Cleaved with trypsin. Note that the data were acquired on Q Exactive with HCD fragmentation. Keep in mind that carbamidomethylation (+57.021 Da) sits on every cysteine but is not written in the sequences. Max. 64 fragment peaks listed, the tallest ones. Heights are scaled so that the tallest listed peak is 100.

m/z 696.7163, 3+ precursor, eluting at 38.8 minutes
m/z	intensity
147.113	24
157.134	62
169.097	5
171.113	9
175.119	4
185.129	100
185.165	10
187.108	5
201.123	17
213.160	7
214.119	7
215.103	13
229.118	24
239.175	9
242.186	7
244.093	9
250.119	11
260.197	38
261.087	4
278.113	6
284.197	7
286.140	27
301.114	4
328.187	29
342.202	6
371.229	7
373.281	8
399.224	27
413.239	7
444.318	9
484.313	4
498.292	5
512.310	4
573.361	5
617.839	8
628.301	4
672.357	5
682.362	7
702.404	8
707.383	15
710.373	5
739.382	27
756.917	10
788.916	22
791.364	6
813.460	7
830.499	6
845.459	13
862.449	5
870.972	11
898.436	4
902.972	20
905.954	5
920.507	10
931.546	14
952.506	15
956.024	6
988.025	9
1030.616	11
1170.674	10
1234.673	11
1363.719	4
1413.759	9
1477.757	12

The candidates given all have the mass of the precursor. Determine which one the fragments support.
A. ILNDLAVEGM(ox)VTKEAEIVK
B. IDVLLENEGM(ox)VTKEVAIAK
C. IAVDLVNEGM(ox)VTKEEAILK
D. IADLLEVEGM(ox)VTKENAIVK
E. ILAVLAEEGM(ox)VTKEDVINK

IAVDLVNEGM(ox)VTKEEAILK (C). Ion matches (b and y): 2 for A, 4 for B, 24 for C, 5 for D and 3 for E.

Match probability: 99%
Labelled peaks:
147.11 → y(1)+
260.20 → y(2)+
373.28 → y(3)+
444.32 → y(4)+
573.36 → y(5)+
702.40 → y(6)+
830.50 → y(7)+
931.55 → y(8)+
1030.62 → y(9)+
1234.67 → y(11)+
617.84 → y(11)++
1363.72 → y(12)+
682.36 → y(12)++
1477.76 → y(13)+
739.38 → y(13)++
788.92 → y(14)++
845.46 → y(15)++
902.97 → y(16)++
952.51 → y(17)++
988.03 → y(18)++
185.13 → b(2)+
284.20 → b(3)+
399.22 → b(4)+
512.31 → b(5)+
242.19 → y(2)-H2O+
1170.67 → y(11)-CH4SO+
1413.76 → y(13)-CH4SO+
707.38 → y(13)-CH4SO++
756.92 → y(14)-CH4SO++
813.46 → y(15)-CH4SO++
870.97 → y(16)-CH4SO++
920.51 → y(17)-CH4SO++
956.02 → y(18)-CH4SO++
157.13 → a(2)+
371.23 → a(4)+
484.31 → a(5)+
171.11 → internal AV
185.17 → internal LV-CO
187.11 → internal VD-CO
201.12 → internal VT
213.16 → internal LV
214.12 → internal VN
215.10 → internal VD
229.12 → internal DL
244.09 → internal NE
286.14 → internal AVD
301.11 → internal NEG
328.19 → internal VDL